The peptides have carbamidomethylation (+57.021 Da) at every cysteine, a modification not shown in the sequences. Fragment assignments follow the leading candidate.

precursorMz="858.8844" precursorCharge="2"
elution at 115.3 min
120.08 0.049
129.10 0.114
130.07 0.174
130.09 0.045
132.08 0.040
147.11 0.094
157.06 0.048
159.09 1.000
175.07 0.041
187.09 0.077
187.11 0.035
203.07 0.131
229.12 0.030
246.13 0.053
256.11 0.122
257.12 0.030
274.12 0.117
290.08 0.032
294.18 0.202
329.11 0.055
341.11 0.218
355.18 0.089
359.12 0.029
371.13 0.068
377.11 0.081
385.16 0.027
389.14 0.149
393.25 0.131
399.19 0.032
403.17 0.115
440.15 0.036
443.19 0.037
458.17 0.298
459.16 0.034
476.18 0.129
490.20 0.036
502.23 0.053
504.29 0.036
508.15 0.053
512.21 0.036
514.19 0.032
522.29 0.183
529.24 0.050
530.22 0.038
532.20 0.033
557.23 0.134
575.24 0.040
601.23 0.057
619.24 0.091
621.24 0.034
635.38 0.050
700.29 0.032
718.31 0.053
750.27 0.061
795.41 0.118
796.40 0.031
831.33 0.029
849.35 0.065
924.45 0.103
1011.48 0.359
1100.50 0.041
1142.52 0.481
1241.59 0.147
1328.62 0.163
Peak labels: 147.11: y1; 294.18: y2; 393.25: y3; 522.29: y4; 635.38: y5; 795.41: y6; 924.45: y7; 1011.48: y8; 1142.52: y9; 1241.59: y10; 1328.62: y11; 203.07: b2; 389.14: b3; 476.18: b4; 575.24: b5; 129.10: y1-H2O; 130.09: y1-NH3; 371.13: b3-H2O; 458.17: b4-H2O; 557.23: b5-H2O; 175.07: a2; 187.11: int. SV; 229.12: int. EV; 246.13: int. WS-CO; 256.11: int. WS-H2O; 274.12: int. WS; 290.08: int. EC; 377.11: int. SEC; 385.16: int. ECI-H2O; 403.17: int. ECI; 490.20: int. SECI; 502.23: int. CIEV; 508.15: int. MSEC; 120.08: imm(F); 159.09: imm(W)
Candidates, best first:
- SDWSVMSECIEVFK (prob. 0.99)
Modified residues: only the fixed ones
Monoisotopic mass: 1715.7535 Da
Precursor error: +0.4 ppm
Matched intensity: 76%
Cleavages seen: 12 of 13
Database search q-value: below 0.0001
Organism: Helicobacter cinaedi
Stretches of unproven order: S1-D2

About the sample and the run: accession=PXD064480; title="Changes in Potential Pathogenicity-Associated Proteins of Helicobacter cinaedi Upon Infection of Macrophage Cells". Organism(s): Helicobacter cinaedi CCUG 18818 = ATCC BAA-847. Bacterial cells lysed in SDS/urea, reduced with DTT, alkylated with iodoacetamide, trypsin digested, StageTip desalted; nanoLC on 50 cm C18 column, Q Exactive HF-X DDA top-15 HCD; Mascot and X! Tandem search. Recorded for this sample: strain: ATCC BAA-847. Proteins were digested with trypsin.